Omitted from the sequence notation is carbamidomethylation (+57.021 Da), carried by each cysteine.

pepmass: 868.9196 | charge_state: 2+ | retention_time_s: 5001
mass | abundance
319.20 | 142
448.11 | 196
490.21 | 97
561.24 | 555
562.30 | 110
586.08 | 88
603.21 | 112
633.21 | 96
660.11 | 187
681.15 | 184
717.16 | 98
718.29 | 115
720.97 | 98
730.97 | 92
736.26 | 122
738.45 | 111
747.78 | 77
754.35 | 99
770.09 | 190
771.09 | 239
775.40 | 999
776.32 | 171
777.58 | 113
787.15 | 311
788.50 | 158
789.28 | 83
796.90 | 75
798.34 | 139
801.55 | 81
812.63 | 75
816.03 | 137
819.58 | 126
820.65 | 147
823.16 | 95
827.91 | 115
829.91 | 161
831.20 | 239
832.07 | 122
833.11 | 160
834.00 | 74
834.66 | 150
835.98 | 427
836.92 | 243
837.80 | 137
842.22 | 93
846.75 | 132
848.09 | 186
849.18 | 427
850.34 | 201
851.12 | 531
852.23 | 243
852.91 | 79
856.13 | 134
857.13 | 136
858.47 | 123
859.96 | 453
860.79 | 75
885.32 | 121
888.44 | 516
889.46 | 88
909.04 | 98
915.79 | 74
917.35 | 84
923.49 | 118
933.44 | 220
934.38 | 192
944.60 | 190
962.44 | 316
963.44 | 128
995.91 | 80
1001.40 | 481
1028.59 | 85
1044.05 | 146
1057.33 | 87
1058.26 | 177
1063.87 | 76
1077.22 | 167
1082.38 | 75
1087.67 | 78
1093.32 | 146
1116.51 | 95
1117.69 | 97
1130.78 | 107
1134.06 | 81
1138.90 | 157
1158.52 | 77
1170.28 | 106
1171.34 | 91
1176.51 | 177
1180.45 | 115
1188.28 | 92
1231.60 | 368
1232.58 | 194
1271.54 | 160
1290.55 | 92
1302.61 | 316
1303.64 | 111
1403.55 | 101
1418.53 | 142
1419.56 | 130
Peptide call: FDATADDLIDVIEGSR
Confidence in the match: 0.99
Alternative assignments: none
Elemental formula: C74H117N19O29
Calculated monoisotopic mass: 1735.8265 Da
Explained intensity: 41%
Backbone bonds with an ion: 10 of 15
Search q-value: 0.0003
What each peak is: y3 (319.20); y4 (448.11); y5 (561.24); y7 (775.40); y8 (888.44); y9 (1001.40); y10 (1116.51); y11 (1231.60); y12 (1302.61); y13 (1403.55); b7 (736.26); b8 (849.18); b9 (962.44); b11 (1176.51); b13 (1418.53); b6-H2O (603.21); b7-H2O (718.29); b11-H2O (1158.52); b12-H2O (1271.54); precursor-H2O 2+ (859.96); y5 M+1 (562.30); y7 M+1 (776.32); b8 M+1 (850.34); y8 M+1 (889.46); b9 M+1 (963.44); y11 M+1 (1232.58); y12 M+1 (1303.64); b13 M+1 (1419.56)

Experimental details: The protein sample was treated with trypsin for digestion. Tandem mass spectra were obtained by CID. Fragment masses are of low resolution, good to about 0.5 m/z.